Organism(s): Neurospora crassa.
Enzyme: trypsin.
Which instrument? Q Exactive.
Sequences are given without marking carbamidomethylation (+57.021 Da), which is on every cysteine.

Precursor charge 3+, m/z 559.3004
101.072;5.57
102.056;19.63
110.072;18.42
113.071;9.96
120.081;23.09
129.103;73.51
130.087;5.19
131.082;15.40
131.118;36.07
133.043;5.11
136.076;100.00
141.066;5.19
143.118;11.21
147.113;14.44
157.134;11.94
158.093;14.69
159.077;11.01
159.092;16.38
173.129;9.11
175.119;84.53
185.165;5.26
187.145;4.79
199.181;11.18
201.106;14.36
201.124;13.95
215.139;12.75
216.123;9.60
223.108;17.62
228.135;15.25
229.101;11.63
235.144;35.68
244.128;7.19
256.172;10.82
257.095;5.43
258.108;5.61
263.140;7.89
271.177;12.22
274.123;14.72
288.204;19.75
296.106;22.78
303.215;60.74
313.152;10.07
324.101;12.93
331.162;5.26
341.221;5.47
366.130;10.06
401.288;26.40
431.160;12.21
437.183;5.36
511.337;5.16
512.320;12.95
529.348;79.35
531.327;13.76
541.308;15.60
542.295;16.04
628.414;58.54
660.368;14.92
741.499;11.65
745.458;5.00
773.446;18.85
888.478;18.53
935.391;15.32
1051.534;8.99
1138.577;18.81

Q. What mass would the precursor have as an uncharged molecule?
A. 1674.879 Da, i.e. (m/z − 1.00728) × 3.

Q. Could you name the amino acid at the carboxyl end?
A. Arginine, i.e. R.

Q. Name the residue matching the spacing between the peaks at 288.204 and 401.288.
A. With a residue mass of 113.084, leucine or isoleucine (L/I) matches the gap of 113.084.

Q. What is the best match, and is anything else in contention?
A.
1. GTSDKTSEELVQIIR (confidence 99%)

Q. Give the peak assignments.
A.
imm(Q) 101.07
imm(E) 102.06
a2+ 131.08
b2-H2O+ 141.07
y1-NH3+ 158.09
b2+ 159.08
y1+ 175.12
y2-NH3+ 271.18
y2+ 288.20
int. SDK-H2O 313.15
int. SDK 331.16
int. LVQ 341.22
y3+ 401.29
y4-H2O+ 511.34
y4-NH3+ 512.32
y4+ 529.35
y5+ 628.41
y6+ 741.50
b9+ 935.39

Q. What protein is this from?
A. S-adenosylmethionine synthase (eth-1, P48466), residues 335 to 349.

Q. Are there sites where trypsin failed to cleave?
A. Total missed: 1 (after K5).

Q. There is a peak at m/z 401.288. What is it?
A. Ion y3+ is the peak at m/z 401.288: the last 3 residues (IIR), charge 1+.

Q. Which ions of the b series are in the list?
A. b2 and b9.